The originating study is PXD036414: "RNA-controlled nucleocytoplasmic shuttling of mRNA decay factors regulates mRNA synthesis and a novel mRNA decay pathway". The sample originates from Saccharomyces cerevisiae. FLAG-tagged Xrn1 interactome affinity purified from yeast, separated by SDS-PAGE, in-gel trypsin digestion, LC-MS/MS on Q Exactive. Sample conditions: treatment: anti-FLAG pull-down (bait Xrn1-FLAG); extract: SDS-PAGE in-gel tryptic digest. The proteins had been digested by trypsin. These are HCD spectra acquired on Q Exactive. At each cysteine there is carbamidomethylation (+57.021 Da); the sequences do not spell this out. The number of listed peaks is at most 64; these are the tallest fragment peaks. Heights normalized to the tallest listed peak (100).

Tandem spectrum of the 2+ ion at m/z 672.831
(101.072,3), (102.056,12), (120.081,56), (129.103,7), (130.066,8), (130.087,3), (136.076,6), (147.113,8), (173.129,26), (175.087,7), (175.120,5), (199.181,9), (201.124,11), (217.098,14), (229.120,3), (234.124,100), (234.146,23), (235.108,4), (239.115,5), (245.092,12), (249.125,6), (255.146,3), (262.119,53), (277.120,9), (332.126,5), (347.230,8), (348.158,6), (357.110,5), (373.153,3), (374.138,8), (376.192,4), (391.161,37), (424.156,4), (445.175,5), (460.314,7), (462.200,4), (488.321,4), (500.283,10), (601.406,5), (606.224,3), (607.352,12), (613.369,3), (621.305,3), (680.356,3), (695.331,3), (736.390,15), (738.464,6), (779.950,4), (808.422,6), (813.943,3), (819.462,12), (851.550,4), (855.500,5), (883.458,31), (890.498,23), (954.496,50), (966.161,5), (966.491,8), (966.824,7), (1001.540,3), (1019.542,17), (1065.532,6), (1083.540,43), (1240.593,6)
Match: NFEAFEM[Oxidation]LLSK
Confidence: 99%
Modified residues: oxidation on M7
Explained intensity: 78%
Bond coverage: 9 of 10
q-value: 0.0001
Protein match: Anaphase-promoting complex subunit CDC16 (CDC16, P09798)
Neutral mass: 1343.647 Da
Fragment assignments:
| m/z | ion |
|---|---|
| 234.124 | a2 |
| 120.081 | imm F |
| 262.119 | b2 |
| 954.496 | y8 |
| 1083.540 | y9 |
| 391.161 | b3 |
| 883.458 | y7 |
| 173.129 | internal LS-CO |
| 890.498 | y8-CH4SO |
| 234.146 | y2 |
| 1019.542 | y9-CH4SO |
| 736.390 | y6 |
| 245.092 | b2-NH3 |
| 102.056 | imm E |
| 819.462 | y7-CH4SO |
| 607.352 | y5 |
| 201.124 | internal LS |
| 277.120 | internal FE |
| 147.113 | y1 |
| 347.230 | y3 |
| 374.138 | b3-NH3 |
| 460.314 | y4 |
| 129.103 | y1-H2O |
| 249.125 | internal FE-CO |
| 1065.532 | y9-H2O |
| 348.158 | internal FEA |
| 445.175 | b4-NH3 |
| 424.156 | internal FEM[Oxidation] |
| 462.200 | b4 |
| 373.153 | b3-H2O |
| 130.087 | y1-NH3 |